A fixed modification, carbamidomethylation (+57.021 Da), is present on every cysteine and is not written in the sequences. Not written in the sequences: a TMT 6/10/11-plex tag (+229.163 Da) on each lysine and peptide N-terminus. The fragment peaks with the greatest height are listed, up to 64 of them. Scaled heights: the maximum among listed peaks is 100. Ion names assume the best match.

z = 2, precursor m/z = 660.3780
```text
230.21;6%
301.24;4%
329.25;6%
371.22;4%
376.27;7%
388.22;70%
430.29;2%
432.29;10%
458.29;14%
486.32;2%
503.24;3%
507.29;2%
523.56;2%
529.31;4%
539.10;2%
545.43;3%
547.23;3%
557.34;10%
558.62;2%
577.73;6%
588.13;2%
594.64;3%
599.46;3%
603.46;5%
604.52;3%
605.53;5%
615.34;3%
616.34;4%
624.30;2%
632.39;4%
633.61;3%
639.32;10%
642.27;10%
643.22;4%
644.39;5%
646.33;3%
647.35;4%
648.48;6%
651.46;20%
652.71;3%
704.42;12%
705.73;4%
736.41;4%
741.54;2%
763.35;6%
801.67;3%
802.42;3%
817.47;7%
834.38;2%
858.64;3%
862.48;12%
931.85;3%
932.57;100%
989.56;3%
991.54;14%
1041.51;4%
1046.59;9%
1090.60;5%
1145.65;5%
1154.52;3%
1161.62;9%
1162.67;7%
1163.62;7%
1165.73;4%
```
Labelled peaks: 388.22 is y4+ | 503.24 is y5+ +D | 616.34 is y6+ +L | 763.35 is y7+ +F | 862.48 is y8+ +V | 991.54 is y9+ +E | 329.25 is b1+ +V | 458.29 is b2+ +E | 557.34 is b3+ +V | 704.42 is b4+ +F | 817.47 is b5+ +L | 932.57 is b6+ +D | 989.56 is b7+ +G | 1046.59 is b8+ +G | 1145.65 is b9+ +V | 371.22 is y4-NH3+ | 486.32 is y5-NH3+ | 301.24 is a1+ | 430.29 is a2+ | 529.31 is a3+ | 651.46 is precursor-H2O++
Ranked matches:
  VEVFLDGGVR | confident
Mods: only the fixed ones | Formula: C57[13C]4H99N14[15N]O17 | Mass error: -2.5 ppm | Bond coverage: 9 of 9 | Taxon: Rattus norvegicus

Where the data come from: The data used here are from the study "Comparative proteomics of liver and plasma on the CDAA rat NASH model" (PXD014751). The origin of the sample is Rattus norvegicus. Sample conditions: strain: Han Wistar (RjHan:WI); time: 12 weeks on diet; diet: CDAA and CSAA animals mixed in one TMT plex. The proteins underwent trypsin digestion. Spectra were recorded on Orbitrap Fusion Lumos using CID fragmentation. Fragment m/z values are accurate only to about 0.5.